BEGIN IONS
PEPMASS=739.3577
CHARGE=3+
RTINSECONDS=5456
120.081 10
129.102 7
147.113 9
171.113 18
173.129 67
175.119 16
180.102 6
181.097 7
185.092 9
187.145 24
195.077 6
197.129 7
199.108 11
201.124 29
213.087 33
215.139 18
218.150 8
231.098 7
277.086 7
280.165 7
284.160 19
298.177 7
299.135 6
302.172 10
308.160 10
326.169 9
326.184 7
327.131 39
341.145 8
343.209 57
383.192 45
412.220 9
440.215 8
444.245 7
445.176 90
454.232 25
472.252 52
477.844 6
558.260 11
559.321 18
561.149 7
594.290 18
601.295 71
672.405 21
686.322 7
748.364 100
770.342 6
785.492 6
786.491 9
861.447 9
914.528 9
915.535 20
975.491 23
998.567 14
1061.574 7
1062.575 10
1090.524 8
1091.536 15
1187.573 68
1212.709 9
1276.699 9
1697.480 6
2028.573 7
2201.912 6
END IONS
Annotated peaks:
mz,ion
120.081,imm. F
171.113,internal IG
175.119,y1
181.097,internal PT-18
187.145,internal TI-28
197.129,internal TI-18
199.108,internal PT
213.087,b2-18
215.139,internal TI
231.098,b2
326.169,b3-18
326.184,y3-17
327.131,internal PDN
343.209,y3
383.192,b4-18
440.215,internal LPDN
445.176,internal PTMD
454.232,b5-18
472.252,y4
558.260,internal PTMDL
594.290,y10^2
601.295,y5
748.364,y6
861.447,y7
975.491,y8
1090.524,y9
1187.573,y10
ID: ETIGAPTMDLPDNLFEEPAR (99%)
Mods: none
Theoretical neutral mass: 2215.0467 Da
Explained intensity: 65%
Bonds covered: 10 of 19
From protein: Trigger factor (tig, A0A2K8UC42)
Measured neutral mass: 2215.051 Da
Order taken from the database: E1-T2, I3-L10, P18-A19
Probable co-eluting peptide: TVTLM[+15.9949]ELINNIAK/2 at m/z 738.41, with y1 147.113, b2 201.124, y2 218.150, b3 302.172, y5 559.321, y6 672.405, y7 785.492, y8 914.528, y9 1061.574

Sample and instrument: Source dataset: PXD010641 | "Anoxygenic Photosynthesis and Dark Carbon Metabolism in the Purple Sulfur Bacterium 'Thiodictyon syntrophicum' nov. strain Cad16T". The material is from Candidatus Thiodictyon syntrophicum str. Cad16. Conditions of this sample: strain: Cad16T; genome: GCA_002813775.1; material: cells from in situ dialysis bag culture; medium: autotrophic Pfennig's medium II; setting: Lake Cadagno chemocline, in situ. The protease used was trypsin. Instrument used: Q Exactive. Fragmentation used: HCD.